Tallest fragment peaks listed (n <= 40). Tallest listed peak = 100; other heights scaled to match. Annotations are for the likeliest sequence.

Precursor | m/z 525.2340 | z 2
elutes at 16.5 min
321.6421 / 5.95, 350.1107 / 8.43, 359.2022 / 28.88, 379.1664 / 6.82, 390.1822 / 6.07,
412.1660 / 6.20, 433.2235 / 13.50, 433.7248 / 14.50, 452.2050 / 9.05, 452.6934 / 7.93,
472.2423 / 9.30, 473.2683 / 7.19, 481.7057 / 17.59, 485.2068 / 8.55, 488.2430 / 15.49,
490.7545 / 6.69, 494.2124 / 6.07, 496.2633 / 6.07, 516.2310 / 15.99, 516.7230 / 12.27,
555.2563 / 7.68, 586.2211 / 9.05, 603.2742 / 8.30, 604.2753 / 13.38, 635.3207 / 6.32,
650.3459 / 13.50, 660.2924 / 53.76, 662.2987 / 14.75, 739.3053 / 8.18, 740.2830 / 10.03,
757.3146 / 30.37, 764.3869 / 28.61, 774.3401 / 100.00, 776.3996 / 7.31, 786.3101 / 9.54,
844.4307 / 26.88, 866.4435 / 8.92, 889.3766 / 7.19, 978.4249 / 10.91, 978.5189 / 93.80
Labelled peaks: y3 at 359.2022; y4 at 488.2430; y5 at 603.2742; y6 at 660.2924; y7 at 774.3401; y9 at 978.4249; b4 at 390.1822; y6-H2O++ at 321.6421; y7-NH3 at 757.3146; y7-NH3++ at 379.1664; y8-H2O++ at 452.2050; y8-NH3++ at 452.6934; prec-H2O++ at 516.2310; prec-NH3++ at 516.7230
Likeliest peptide: AGFNGDESPR (99%)
Molecular formula: C43H64N14O17 | Calculated mass: 1048.4574 Da | Error: -3.8 ppm | Explained intensity: 46% | Bond coverage: 6 of 9 | Order taken from the database: G2-F3, S8-R10

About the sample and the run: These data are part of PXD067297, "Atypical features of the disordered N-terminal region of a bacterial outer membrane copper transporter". Sample: Caulobacter vibrioides NA1000. Digestion enzyme: trypsin. The mass spectrometer used for acquisition was timsTOF Pro.